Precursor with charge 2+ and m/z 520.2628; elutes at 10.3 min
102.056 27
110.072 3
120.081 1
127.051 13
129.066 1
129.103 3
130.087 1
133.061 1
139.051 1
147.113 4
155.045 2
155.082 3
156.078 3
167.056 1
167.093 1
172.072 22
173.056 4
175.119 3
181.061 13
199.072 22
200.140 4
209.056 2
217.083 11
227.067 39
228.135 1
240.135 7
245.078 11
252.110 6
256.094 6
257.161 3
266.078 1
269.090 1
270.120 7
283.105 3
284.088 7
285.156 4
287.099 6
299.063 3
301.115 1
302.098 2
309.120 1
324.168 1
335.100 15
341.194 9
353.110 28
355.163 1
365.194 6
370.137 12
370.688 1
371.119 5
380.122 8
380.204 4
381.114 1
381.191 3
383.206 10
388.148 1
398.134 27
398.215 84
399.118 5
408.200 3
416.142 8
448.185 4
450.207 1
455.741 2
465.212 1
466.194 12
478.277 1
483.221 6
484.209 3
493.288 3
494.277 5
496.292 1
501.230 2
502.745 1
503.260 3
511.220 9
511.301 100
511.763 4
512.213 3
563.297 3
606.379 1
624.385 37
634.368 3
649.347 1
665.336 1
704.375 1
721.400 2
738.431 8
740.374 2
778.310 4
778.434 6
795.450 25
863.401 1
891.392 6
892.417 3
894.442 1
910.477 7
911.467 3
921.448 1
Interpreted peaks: 102.06 a1; 110.07 immonium H; 129.10 y1-H2O; 130.09 y1-NH3; 147.11 y1; 172.07 internal GN; 173.06 internal DG; 200.14 internal NI-CO; 217.08 a2; 227.07 b2-H2O; 228.14 internal NI; 245.08 b2; 252.11 internal GH(cam); 284.09 b3-H2O; 285.16 internal GNI; 287.10 internal DGN; 302.10 b3; 324.17 y2-NH3; 341.19 y2; 365.19 internal LGH(cam); 380.20 y3-H2O; 381.19 y3-NH3; 388.15 a4; 398.13 b4-H2O; 398.22 y3; 399.12 b4-NH3; 416.14 b4; 455.74 y8++; 478.28 internal ILGH(cam); 493.29 y4-H2O; 494.28 y4-NH3; 511.22 b5-H2O; 511.30 y4; 624.39 y5; 721.40 y6-NH3; 738.43 y6; 795.45 y7; 910.48 y8
Proposed peptide: EDGNILGH(cam)K 0.90
Mods: carbamidomethylation on H8
Elemental formula: C43H70N14O16
Theoretical neutral mass: 1038.5094 Da
Intensity explained: 65%
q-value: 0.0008

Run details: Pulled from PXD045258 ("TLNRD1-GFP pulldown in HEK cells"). The sample under study is from Homo sapiens. Experimental condition: strain: HEK293T; material: cell lysate; genotype: transient expression of GFP; treatment: GFP bait (control); medium: DMEM with 10% fetal bovine serum; extract: GFP-Trap pulldown. Digestion enzyme: trypsin. Precursors were fragmented using HCD; instrument: Orbitrap Fusion Lumos.